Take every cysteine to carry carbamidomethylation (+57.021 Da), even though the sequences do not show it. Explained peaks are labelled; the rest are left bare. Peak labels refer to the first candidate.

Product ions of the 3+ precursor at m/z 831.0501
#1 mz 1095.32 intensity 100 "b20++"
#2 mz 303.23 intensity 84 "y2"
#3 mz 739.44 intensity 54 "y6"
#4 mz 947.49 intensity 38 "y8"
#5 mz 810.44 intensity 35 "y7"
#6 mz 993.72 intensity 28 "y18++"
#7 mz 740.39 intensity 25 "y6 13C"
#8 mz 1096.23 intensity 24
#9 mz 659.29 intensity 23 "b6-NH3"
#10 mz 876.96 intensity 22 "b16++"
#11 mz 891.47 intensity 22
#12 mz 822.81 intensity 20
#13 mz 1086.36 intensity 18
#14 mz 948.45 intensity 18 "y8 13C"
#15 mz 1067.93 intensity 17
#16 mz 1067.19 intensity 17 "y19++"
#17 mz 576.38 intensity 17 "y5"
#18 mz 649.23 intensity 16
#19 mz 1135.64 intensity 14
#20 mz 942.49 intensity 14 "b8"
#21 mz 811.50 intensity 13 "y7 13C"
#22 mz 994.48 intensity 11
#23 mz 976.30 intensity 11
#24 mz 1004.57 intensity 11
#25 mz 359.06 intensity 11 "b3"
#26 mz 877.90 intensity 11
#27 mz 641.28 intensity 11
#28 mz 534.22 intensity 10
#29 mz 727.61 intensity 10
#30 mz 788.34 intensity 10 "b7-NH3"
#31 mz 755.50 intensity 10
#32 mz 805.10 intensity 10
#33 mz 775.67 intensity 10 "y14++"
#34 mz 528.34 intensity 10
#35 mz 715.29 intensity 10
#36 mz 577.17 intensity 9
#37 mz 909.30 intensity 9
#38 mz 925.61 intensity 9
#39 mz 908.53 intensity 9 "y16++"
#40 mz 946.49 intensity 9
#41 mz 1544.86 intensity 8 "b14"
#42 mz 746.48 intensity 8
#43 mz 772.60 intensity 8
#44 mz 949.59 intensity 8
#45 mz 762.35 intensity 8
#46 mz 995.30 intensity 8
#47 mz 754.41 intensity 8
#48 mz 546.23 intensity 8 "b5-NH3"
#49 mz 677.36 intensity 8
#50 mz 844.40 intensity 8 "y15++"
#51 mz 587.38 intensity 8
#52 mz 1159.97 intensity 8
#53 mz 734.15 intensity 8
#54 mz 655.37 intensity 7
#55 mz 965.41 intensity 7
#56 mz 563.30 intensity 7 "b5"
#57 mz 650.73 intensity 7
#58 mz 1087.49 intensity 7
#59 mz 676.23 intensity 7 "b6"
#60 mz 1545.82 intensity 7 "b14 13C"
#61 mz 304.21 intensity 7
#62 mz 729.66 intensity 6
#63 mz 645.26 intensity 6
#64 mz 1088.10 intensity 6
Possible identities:
  NDEFGIEHGIMTTVHAYTGDQR (confidence 99%)
PTMs: none
Precursor mass error: +2.0 ppm
Explained intensity: 58%
Backbone bonds with an ion: 11 of 21
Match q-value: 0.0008
Protein: Glyceraldehyde-3-phosphate dehydrogenase (H641_06730, U1EWK7)
Neutral mass: 2490.128 Da
Termini: one end was not made by the enzyme
Stretches of unproven order: N1-E3, G9-V14, T18-D20, Q21-R22

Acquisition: This sample is of Cutibacterium granulosum DSM 20700 origin. The protein sample was treated with trypsin for digestion. MS instrument: Orbitrap Fusion Lumos | fragmentation: CID. Fragments were measured at unit resolution, so match them within 0.5 m/z.